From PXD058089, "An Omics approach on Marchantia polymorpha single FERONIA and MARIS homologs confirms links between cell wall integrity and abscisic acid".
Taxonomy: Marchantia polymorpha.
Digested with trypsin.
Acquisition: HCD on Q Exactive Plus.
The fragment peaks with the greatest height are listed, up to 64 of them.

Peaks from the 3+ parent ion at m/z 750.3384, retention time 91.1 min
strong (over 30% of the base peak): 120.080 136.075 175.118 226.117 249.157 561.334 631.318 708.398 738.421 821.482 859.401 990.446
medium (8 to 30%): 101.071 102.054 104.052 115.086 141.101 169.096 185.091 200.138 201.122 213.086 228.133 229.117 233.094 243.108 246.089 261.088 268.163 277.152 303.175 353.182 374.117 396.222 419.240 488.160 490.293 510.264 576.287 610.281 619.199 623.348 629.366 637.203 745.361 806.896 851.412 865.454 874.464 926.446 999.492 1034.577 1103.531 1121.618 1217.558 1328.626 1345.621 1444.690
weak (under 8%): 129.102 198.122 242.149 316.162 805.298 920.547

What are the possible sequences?
EMMNMPAVQNLMNNPDLMR, secure

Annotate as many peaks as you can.
175.118	y1+
419.240	y3+
631.318	y5+
316.162	y5++
745.361	y6+
859.401	y7+
990.446	y8+
1103.531	y9+
1217.558	y10+
1345.621	y11+
1444.690	y12+
806.896	y14++
261.088	b2+
637.203	b5+
805.298	b7+
374.117	b3-H2O+
488.160	b4-H2O+
619.199	b5-H2O+
102.054	a1+
233.094	a2+
268.163	internal-PAV
396.222	internal-PAVQ
510.264	internal-PAVQN
623.348	internal-PAVQNL
101.071	immonium Q
104.052	immonium M
Probably mixed in: LYPQPDATLQSNVLFATTLR (3+, m/z 750.07): b2+ 277.152, y4+ 490.293, y5+ 561.334, y6+ 708.398, y7+ 821.482, y8+ 920.547, y10+ 1121.618